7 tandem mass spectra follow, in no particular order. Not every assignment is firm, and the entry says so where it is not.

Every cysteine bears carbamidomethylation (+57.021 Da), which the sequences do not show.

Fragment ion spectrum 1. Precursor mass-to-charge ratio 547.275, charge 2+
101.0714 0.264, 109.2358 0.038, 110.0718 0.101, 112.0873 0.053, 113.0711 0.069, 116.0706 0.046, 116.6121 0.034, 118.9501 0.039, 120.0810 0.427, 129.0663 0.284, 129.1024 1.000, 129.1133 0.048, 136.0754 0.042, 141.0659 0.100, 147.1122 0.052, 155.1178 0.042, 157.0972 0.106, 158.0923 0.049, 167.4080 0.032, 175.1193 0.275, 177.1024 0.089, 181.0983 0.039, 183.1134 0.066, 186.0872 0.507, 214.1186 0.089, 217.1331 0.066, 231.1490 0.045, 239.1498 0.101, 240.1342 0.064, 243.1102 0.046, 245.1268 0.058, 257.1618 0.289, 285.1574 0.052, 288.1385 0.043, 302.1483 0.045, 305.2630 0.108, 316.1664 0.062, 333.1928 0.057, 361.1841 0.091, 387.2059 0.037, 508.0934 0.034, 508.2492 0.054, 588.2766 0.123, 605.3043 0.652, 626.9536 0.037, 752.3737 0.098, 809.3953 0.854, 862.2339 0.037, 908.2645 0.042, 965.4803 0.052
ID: GAGVGFPFGER
Conf.: almost certain
Alternative assignments: nothing close
PTMs: none
Share of listed intensity explained: 79%
Backbone bonds with an ion: 8 of 10
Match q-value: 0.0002
Order taken from the database: G1-A2, G9-E10
Peak assignments: 101.0714 [a2] | 112.0873 [immonium R-NH3] | 120.0810 [immonium F] | 129.0663 [b2] | 129.1024 [int(GV-CO)] | 129.1133 [immonium R] | 157.0972 [int(GV)] | 158.0923 [a3] | 175.1193 [y1] | 186.0872 [b3] | 214.1186 [int(GVG)] | 217.1331 [int(FP-CO)] | 245.1268 [int(FP)] | 257.1618 [a4] | 285.1574 [b4] | 302.1483 [int(GFP)] | 361.1841 [y3] | 508.2492 [y4] | 588.2766 [y5-NH3] | 605.3043 [y5] | 752.3737 [y6] | 809.3953 [y7] | 965.4803 [y9]

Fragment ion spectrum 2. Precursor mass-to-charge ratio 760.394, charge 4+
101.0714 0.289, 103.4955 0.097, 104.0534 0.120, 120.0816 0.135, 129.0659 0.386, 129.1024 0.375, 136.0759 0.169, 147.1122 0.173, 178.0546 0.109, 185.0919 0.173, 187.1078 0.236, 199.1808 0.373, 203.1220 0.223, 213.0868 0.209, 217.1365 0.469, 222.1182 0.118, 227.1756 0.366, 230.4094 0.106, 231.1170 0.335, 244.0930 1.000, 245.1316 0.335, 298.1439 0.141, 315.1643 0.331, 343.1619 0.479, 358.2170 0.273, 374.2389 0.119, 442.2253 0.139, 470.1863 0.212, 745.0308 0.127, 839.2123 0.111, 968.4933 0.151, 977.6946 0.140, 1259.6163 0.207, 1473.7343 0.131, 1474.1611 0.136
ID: GADVVMILLPDEQIADVYKNEVHDNIK
Conf.: highly likely
Alternative assignments: nothing close
PTMs: none
Share of listed intensity explained: 54%
Backbone bonds with an ion: 9 of 26
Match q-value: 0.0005
Order taken from the database: G1-A2, M6-A15, D16-V17, Y18-K19, N20-D24, N25-I26
Peak assignments: 101.0714 [a2] | 104.0534 [immonium M] | 129.0659 [b2] | 129.1024 [y1-H2O] | 136.0759 [immonium Y] | 147.1122 [y1] | 244.0930 [b3] | 315.1643 [a4] | 343.1619 [b4] | 358.2170 [int(MIL)] | 374.2389 [y3] | 442.2253 [b5] | 470.1863 [int(PDEQ)] | 968.4933 [y8] | 1259.6163 [y10] | 1473.7343 [y12]

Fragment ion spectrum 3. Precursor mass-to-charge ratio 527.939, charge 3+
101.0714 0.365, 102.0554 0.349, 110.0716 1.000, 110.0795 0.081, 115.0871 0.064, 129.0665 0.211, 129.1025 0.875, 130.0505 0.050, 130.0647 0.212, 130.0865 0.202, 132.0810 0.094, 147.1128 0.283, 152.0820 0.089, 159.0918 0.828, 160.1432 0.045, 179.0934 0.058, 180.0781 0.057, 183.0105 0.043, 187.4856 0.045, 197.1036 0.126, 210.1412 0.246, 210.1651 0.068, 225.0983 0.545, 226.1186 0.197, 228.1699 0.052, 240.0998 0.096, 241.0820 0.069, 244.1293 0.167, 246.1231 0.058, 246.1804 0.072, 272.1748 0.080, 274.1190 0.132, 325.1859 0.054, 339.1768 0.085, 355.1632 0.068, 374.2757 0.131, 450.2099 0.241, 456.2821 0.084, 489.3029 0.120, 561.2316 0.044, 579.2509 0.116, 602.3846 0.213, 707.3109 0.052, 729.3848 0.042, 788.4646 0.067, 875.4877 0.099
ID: HSPQEQSWLDKVK
Conf.: almost certain
Alternative assignments: nothing close
PTMs: none
Share of listed intensity explained: 77%
Backbone bonds with an ion: 10 of 12
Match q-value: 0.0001
Order taken from the database: H1-S2, P3-Q4
Peak assignments: 101.0714 [immonium Q] | 102.0554 [immonium E] | 110.0716 [immonium H] | 129.1025 [y1-H2O] | 130.0865 [y1-NH3] | 147.1128 [y1] | 159.0918 [immonium W] | 197.1036 [a2] | 225.0983 [b2] | 226.1186 [int(PQ)] | 228.1699 [y2-H2O] | 244.1293 [int(DK)] | 246.1231 [int(SW-CO)] | 246.1804 [y2] | 274.1190 [int(SW)] | 355.1632 [int(PQE)] | 374.2757 [y3] | 450.2099 [b4] | 456.2821 [int(LDKV)] | 489.3029 [y4] | 579.2509 [b5] | 602.3846 [y5] | 707.3109 [b6] | 788.4646 [y6]

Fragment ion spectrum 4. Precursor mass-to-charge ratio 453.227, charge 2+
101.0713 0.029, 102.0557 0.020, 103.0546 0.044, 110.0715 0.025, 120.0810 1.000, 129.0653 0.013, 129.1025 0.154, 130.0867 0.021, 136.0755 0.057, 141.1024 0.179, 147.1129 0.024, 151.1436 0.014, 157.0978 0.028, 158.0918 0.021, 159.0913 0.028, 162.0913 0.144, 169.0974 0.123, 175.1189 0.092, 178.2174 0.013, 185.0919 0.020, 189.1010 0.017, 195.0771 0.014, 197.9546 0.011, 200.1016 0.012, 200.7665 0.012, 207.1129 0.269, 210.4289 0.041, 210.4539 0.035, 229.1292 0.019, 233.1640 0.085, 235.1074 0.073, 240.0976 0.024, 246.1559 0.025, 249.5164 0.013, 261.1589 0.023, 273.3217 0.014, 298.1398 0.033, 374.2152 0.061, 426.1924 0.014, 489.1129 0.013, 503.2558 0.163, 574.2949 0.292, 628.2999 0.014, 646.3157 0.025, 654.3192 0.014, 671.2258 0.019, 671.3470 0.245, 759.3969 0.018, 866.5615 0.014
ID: FSPAEQAR
Conf.: almost certain
Alternative assignments: nothing close
PTMs: none
Share of listed intensity explained: 74%
Backbone bonds with an ion: 6 of 7
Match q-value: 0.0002
Order taken from the database: F1-S2
Peak assignments: 101.0713 [immonium Q] | 102.0557 [immonium E] | 120.0810 [immonium F] | 141.1024 [int(PA-CO)] | 157.0978 [int(SP-CO)] | 158.0918 [y1-NH3] | 169.0974 [int(PA)] | 175.1189 [y1] | 185.0919 [int(SP)] | 200.1016 [int(QA)] | 207.1129 [a2] | 229.1292 [y2-NH3] | 235.1074 [b2] | 246.1559 [y2] | 298.1398 [int(PAE)] | 374.2152 [y3] | 503.2558 [y4] | 574.2949 [y5] | 654.3192 [y6-NH3] | 671.3470 [y6]

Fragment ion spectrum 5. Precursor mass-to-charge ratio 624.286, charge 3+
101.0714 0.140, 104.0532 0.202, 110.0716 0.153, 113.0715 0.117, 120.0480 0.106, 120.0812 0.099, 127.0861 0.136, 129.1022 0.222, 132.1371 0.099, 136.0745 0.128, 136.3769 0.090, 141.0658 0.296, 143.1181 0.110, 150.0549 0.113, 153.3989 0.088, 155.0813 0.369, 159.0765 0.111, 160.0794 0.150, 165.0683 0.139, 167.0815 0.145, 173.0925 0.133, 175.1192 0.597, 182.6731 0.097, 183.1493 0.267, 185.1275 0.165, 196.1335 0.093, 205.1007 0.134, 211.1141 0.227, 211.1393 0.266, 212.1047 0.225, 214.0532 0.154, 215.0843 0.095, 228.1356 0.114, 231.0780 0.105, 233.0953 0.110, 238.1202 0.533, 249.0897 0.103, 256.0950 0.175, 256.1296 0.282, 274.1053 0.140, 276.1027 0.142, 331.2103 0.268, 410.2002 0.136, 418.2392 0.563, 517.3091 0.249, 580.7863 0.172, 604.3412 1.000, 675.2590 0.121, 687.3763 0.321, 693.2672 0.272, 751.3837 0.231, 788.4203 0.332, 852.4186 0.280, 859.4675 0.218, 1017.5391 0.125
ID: MTM[Oxidation]QGGAPGTATM[Oxidation]SVSGVR
Conf.: about even
Alternative assignments: M[Oxidation]TMQGGAPGTATM[Oxidation]SVSGVR - about even
The peaks do not settle the modification site.
Peak assignments under the best match: 101.0714 [immonium Q] | 104.0532 [immonium M] | 175.1192 [y1] | 205.1007 [a2] | 215.0843 [b2-H2O] | 233.0953 [b2] | 238.1202 [int(PGT-H2O)] | 256.1296 [int(PGT)] | 331.2103 [y3] | 418.2392 [y4] | 517.3091 [y5] | 580.7863 [y12-H2O²⁺] | 604.3412 [y6] | 675.2590 [b7-H2O] | 687.3763 [y7-CH4SO] | 693.2672 [b7] | 751.3837 [y7] | 788.4203 [y8-CH4SO] | 852.4186 [y8] | 859.4675 [y9-CH4SO]

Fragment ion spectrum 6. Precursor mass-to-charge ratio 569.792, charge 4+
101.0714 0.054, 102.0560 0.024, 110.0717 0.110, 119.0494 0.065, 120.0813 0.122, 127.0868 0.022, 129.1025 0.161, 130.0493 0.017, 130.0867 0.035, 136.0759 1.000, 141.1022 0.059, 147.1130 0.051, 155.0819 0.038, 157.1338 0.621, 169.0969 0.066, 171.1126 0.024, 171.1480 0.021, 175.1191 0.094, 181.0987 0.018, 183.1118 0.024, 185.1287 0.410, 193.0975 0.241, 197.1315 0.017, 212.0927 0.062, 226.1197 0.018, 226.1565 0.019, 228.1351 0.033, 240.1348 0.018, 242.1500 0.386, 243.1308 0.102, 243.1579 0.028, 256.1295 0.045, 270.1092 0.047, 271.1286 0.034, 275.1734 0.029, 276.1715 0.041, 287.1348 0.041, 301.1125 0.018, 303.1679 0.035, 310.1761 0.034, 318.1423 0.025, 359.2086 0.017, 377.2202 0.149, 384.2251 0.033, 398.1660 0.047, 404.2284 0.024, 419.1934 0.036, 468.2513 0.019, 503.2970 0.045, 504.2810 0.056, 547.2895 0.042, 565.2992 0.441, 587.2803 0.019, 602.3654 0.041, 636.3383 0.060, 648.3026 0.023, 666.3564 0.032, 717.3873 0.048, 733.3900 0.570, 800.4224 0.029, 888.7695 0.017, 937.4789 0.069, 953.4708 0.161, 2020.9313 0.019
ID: FKQVVYPGDQLHM[Oxidation]NVTVER
Conf.: highly likely
Alternative assignments: nothing close
PTMs: oxidation on M13
Share of listed intensity explained: 31%
Backbone bonds with an ion: 8 of 18
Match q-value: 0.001
Order taken from the database: F1-K2, Y6-M13, N14-V15, V17-E18
Peak assignments: 101.0714 [immonium Q] | 102.0560 [immonium E] | 110.0717 [immonium H] | 120.0813 [immonium F] | 136.0759 [immonium Y] | 175.1191 [y1] | 270.1092 [int(PGD)] | 276.1715 [b2] | 287.1348 [y2-NH3] | 301.1125 [int(GDQ)] | 318.1423 [int(YPG)] | 398.1660 [int(PGDQ)] | 404.2284 [b3] | 503.2970 [b4] | 504.2810 [y4] | 602.3654 [b5] | 717.3873 [y6] | 800.4224 [y7-CH4SO] | 937.4789 [b16²⁺]

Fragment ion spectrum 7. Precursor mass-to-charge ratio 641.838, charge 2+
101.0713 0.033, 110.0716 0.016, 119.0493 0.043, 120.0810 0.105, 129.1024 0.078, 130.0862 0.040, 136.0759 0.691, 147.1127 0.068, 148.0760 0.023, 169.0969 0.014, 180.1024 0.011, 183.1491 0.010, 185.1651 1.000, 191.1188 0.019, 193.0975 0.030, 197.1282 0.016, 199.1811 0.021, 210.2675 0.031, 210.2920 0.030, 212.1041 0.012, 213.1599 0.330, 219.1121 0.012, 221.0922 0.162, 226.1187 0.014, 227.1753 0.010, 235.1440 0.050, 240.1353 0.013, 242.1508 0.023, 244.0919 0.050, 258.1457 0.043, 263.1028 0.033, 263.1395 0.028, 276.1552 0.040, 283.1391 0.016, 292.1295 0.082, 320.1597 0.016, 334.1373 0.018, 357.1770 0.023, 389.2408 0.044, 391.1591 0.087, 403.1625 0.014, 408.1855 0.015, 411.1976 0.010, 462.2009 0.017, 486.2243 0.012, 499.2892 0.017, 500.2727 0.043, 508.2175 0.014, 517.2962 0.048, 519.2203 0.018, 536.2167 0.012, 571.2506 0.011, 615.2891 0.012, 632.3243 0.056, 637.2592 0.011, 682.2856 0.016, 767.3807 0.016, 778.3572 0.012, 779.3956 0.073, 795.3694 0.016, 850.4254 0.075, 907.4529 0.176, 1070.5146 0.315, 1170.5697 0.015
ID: IVYGAFDQIEK
Conf.: almost certain
Alternative assignments: nothing close
PTMs: none
Share of listed intensity explained: 89%
Backbone bonds with an ion: 9 of 10
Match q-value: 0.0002
Order taken from the database: I1-V2
Peak assignments: 101.0713 [immonium Q] | 120.0810 [immonium F] | 129.1024 [y1-H2O] | 130.0862 [y1-NH3] | 136.0759 [immonium Y] | 147.1127 [y1] | 185.1651 [a2] | 191.1188 [int(AF-CO)] | 193.0975 [int(YG-CO)] | 213.1599 [b2] | 219.1121 [int(AF)] | 221.0922 [int(YG)] | 235.1440 [int(VY-CO)] | 242.1508 [int(QI)] | 244.0919 [int(DQ)] | 258.1457 [y2-H2O] | 263.1028 [int(FD)] | 263.1395 [int(VY)] | 276.1552 [y2] | 292.1295 [int(YGA)] | 320.1597 [int(VYG)] | 334.1373 [int(AFD)] | 357.1770 [int(DQI)] | 389.2408 [y3] | 391.1591 [int(FDQ)] | 462.2009 [int(AFDQ)] | 499.2892 [y4-H2O] | 500.2727 [y4-NH3] | 517.2962 [y4] | 632.3243 [y5] | 779.3956 [y6] | 850.4254 [y7] | 907.4529 [y8] | 1070.5146 [y9]

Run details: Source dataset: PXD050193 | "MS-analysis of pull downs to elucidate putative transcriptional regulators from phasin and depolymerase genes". In terms of species, the sample is from Cupriavidus necator H16. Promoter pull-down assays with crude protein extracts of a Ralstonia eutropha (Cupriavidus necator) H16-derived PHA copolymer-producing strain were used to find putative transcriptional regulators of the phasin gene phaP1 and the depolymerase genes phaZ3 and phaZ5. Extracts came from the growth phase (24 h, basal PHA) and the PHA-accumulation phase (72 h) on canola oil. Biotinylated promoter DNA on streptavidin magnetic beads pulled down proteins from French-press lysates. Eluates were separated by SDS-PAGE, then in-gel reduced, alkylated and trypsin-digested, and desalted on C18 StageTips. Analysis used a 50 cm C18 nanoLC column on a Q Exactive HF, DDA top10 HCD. Enzymatic digestion was performed using trypsin. Analysis was carried out on Q Exactive HF. Charge deconvolution was applied to those fragments whose charge was readable.